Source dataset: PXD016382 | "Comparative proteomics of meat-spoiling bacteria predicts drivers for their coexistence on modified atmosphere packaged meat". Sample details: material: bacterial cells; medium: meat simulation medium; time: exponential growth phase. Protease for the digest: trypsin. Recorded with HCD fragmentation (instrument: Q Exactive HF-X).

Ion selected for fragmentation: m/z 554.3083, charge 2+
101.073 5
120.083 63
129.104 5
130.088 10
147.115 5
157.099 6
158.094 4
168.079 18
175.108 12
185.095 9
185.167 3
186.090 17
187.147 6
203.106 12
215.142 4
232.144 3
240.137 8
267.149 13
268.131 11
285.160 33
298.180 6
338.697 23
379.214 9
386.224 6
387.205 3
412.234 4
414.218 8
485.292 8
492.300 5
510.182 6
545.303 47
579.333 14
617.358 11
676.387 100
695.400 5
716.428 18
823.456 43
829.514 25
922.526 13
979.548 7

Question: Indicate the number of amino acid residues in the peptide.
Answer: Residue count: 10.

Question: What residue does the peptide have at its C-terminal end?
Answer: Arginine (R).

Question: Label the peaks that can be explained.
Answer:
y2 +GR: 232.144
y3 +F: 379.214
y4 +I: 492.300
y5 +S: 579.333
y6 +P: 676.387
y6^2+: 338.697
y7 +F: 823.456
y7^2+: 412.234
y8 +V: 922.526
y9 +G: 979.548
b2 +QG: 186.090
b3 +V: 285.160
b2-H2O: 168.079
b3-H2O: 267.149
b3-NH3: 268.131
b4-H2O: 414.218
a1: 101.073
a2: 158.094
parent-H2O^2+: 545.303
internal GV-CO: 129.104
internal GV: 157.099
internal PS: 185.095
internal PSI: 298.180
immonium F: 120.083

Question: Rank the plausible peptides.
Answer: QGVFPSIFGR
Reliability: 99%
Not ruled out: none found

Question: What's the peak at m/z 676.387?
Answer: The peak at m/z 676.387 is assigned to y6, which represents the last 6 residues (PSIFGR), charge 1+.

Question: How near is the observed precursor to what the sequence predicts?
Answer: Calculated m/z 554.3009 implies an error of +13.3 ppm.

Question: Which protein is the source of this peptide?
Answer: Arginine-ornithine antiporter (arcD, A0AAW9K157, Carnobacterium maltaromaticum), residues 325 to 334.